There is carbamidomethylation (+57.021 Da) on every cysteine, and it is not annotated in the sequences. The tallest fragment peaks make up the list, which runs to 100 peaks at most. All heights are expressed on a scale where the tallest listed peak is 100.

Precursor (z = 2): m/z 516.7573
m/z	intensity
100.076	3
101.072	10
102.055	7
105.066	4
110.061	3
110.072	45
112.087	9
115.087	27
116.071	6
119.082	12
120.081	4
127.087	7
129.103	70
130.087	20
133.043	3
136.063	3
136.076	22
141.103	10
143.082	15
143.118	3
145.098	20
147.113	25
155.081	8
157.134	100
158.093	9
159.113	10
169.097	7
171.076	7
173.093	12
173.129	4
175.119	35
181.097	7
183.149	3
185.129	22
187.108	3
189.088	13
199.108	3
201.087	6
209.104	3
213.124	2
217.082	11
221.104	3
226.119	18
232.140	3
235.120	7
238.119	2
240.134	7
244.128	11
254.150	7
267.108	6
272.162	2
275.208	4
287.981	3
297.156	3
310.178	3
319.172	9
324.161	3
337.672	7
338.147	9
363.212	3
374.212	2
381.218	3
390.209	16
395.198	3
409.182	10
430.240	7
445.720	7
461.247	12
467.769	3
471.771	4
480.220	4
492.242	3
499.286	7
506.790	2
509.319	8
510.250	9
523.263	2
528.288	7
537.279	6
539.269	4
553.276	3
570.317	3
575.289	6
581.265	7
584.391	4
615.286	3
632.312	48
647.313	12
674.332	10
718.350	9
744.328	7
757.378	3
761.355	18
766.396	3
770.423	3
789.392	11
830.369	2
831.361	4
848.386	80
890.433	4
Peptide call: AISEGNAASGR (99%)
Mods: none | Theoretical neutral mass: 1031.4996 Da | Bonds covered: 9 of 10 | Taxon: Neurospora crassa | Order not fixed by the main ion series: A1-I2
Interpreted peaks:
immonium E: 102.055
immonium R-NH3: 112.087
a2+: 157.134
y1-NH3+: 158.093
y1+: 175.119
b2+: 185.129
y2+: 232.140
b3-H2O+: 254.150
b3+: 272.162
y3+: 319.172
y4+: 390.209
y5+: 461.247
y6+: 575.289
y7-NH3+: 615.286
y7+: 632.312
y8-NH3+: 744.328
y8+: 761.355
y9-H2O+: 830.369
y9-NH3+: 831.361
y9+: 848.386

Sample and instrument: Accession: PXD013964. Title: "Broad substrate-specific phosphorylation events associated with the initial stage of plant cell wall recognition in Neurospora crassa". Sample from Neurospora crassa. The study asks how Neurospora crassa changes protein phosphorylation in the first minutes after sensing plant cell wall-related sugars. Sucrose-grown wild-type mycelium was starved briefly, then shifted for 2 min to D-galacturonic acid plus L-rhamnose, D-glucose, D-xylose, cellobiose or glucomannodextrins, or kept for 1 h without carbon, with 4 biological replicates. Global proteome and IMAC-enriched phosphoproteome were measured label-free. Experimental condition: strain: FGSC 2489; genotype: wild type; medium: Vogel's salts, pre-grown on 2% sucrose; treatment: D-galacturonic acid + L-rhamnose; dose: 1 mM each; time: 2 minute. The peptides result from digestion with trypsin. Spectrometer: Q Exactive.